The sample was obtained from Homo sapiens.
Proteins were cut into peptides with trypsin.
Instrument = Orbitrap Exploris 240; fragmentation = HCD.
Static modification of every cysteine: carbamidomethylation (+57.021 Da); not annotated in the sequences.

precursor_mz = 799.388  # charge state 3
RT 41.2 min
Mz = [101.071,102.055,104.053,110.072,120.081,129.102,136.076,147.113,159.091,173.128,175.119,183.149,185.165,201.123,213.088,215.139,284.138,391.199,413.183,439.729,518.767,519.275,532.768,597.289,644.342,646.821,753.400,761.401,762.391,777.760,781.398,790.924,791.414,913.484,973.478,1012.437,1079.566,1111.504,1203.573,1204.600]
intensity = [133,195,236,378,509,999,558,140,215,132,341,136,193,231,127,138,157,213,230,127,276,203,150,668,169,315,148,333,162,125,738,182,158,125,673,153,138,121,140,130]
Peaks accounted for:
* 102.06 = Imm-E
* 104.05 = Imm-M
* 110.07 = Imm-H
* 120.08 = Imm-F
* 136.08 = Imm-Y
* 159.09 = Imm-W
* 173.13 = IS-CO internal
* 175.12 = y1
* 201.12 = IS internal
* 213.09 = PD internal
* 215.14 = TI internal
* 284.14 = PW internal
* 391.20 = b7^2+
* 413.18 = PWE internal
* 439.73 = b8^2+
* 532.77 = b9^2+
* 597.29 = b10^2+
* 644.34 = b6
* 646.82 = b11^2+
* 753.40 = a7
* 761.40 = y5
* 781.40 = b7
* 973.48 = y7
* 1111.50 = b18^2+
* 1203.57 = y9
ID: GTISREHPWEVMPDLYFYR
Certainty: high
Mods: none
Chemical formula: C111H158N28O30S
Cleavages seen: 9 of 18
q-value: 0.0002